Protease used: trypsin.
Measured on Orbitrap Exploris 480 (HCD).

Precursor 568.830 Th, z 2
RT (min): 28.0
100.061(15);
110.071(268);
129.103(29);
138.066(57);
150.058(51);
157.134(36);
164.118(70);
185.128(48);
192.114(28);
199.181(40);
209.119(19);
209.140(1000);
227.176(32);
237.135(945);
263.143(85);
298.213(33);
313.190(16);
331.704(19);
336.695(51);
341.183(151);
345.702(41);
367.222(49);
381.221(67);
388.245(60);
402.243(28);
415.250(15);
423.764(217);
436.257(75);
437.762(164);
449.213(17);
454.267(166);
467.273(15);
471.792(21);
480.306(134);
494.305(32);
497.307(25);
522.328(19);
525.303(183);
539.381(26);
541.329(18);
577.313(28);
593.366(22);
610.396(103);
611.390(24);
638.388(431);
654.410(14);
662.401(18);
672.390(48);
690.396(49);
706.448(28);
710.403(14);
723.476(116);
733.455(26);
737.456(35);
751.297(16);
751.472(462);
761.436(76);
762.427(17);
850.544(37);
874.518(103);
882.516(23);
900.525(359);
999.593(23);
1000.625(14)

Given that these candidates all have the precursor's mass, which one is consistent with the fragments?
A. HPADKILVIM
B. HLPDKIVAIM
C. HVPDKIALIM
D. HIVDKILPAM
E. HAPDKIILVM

Answer: C

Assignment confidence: 99%
Fragment annotation: 150.058 = y1, 263.143 = y2, 402.243 = y7^2, 900.525 = y8, 999.593 = y9, 237.135 = b2, 449.213 = b4, 577.313 = b5, 690.396 = b6, 345.702 = b6^2, 761.436 = b7, 381.221 = b7^2, 874.518 = b8, 437.762 = b8^2, 494.305 = b9^2, 882.516 = y8-H2O, 672.390 = b6-H2O, 336.695 = b6-H2O^2, 209.140 = a2, 662.401 = a6, 157.134 = internal IA-CO, 185.128 = internal IA, 199.181 = internal LI-CO, 227.176 = internal LI, 298.213 = internal IAL, 341.183 = internal PDK, 454.267 = internal PDKI, 525.303 = internal PDKIA, 638.388 = internal PDKIAL, 110.071 = imm H